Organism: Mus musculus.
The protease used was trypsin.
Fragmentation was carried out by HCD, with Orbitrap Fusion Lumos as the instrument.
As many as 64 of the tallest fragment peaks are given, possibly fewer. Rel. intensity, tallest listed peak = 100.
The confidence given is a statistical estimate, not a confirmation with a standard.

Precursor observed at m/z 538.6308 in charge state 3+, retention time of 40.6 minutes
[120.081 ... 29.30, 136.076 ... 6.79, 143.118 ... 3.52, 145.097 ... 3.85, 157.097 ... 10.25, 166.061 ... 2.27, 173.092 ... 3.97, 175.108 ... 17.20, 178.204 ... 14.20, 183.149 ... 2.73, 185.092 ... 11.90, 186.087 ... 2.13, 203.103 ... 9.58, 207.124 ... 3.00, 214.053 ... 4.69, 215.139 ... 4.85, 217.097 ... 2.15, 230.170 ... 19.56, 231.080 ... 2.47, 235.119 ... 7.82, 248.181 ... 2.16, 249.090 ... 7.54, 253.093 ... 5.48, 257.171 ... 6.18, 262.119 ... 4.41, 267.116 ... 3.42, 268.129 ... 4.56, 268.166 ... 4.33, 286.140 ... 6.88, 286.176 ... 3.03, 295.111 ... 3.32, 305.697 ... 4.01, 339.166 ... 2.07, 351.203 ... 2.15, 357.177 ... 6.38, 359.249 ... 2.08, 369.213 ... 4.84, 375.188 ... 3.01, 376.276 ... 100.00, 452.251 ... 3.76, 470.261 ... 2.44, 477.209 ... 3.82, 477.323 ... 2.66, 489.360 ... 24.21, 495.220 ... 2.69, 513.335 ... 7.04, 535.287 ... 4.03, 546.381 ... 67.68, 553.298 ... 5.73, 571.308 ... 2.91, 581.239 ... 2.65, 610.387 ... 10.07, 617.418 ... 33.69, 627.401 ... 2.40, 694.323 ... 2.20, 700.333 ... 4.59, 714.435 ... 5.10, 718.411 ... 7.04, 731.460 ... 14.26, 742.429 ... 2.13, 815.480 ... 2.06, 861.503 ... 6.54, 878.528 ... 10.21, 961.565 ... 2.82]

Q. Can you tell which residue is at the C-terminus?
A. Lysine, i.e. K.

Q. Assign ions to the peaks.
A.
- imm. F, 120.081
- int. TA-CO, 145.097
- int. TA, 173.092
- a2, 175.108
- b2-H2O, 185.092
- int. NA, 186.087
- b2, 203.103
- int. LT, 215.139
- tag ion, 230.170
- int. TM[Oxidation]-H2O, 231.080
- int. TM[Oxidation], 249.090
- int. FN, 262.119
- int. M[Oxidation]F-CO, 267.116
- int. TAL-H2O, 268.166
- b3-H2O, 286.140
- int. TAL, 286.176
- int. M[Oxidation]F, 295.111
- b4-H2O, 357.177
- y1-NH3, 359.249
- b4, 375.188
- y1, 376.276
- b5-H2O, 470.261
- y2, 489.360
- y3, 546.381
- b6-H2O, 571.308
- y4, 617.418
- y5-NH3, 714.435
- y5, 731.460
- y6-NH3, 861.503
- y6, 878.528
- y7-CH4SO, 961.565

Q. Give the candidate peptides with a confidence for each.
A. TTTALTM[Oxidation]FNAGIK[TMT6plex] 99%